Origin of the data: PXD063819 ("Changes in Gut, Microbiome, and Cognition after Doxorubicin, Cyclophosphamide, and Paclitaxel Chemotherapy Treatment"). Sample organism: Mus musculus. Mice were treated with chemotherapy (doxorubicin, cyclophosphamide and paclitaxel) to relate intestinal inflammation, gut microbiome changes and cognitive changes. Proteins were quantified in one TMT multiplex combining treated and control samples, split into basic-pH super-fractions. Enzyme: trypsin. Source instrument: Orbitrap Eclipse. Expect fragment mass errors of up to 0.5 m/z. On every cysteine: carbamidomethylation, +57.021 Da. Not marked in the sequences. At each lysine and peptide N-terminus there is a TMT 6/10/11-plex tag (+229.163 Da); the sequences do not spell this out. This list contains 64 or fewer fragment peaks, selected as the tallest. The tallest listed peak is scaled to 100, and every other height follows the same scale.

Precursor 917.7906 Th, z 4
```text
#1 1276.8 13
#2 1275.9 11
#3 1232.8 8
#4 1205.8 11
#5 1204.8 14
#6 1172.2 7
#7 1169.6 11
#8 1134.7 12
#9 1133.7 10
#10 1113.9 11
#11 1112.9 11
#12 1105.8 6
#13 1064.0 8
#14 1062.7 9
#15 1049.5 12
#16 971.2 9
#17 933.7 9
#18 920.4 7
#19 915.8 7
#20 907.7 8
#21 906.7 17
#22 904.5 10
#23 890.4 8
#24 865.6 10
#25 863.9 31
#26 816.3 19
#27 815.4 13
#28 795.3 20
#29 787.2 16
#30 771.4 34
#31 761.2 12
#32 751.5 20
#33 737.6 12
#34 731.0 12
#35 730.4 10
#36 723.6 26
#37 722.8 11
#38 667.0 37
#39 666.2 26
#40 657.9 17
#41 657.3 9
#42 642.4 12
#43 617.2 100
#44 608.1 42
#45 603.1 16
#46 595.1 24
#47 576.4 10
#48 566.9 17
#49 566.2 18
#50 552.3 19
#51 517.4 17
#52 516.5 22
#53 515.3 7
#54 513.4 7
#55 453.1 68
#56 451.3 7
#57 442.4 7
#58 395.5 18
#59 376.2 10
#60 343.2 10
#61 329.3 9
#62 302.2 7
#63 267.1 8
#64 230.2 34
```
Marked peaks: 376.2 [y1], 933.7 [y4], 1062.7 [y5], 1133.7 [y6], 1204.8 [y7], 603.1 [y7++], 1275.9 [y8], 920.4 [y13++], 1112.9 [y18++], 1169.6 [y19++], 395.5 [b3++], 904.5 [b4], 453.1 [b4++], 617.2 [b7++], 751.5 [b10++], 787.2 [b11++], 815.4 [b12++], 771.4 [b3-H2O], 906.7 [b14-H2O++ or b23-H2O+++], 1232.8 [b7 or b20++], 1205.8 [y7 isotope]
Plausible peptides: {"SKDDQVTVIGAGVTLHEALAAAESLKK": "confident"}
Modified residues: only the fixed ones
Chemical formula: C151[13C]16H283N37[15N]4O49
Matched intensity: 40%
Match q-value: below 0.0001
Taxon: Mus musculus
Order not fixed by the main ion series: S1-D3, Q5-T7, V13-T14, L15-L19, S24-K26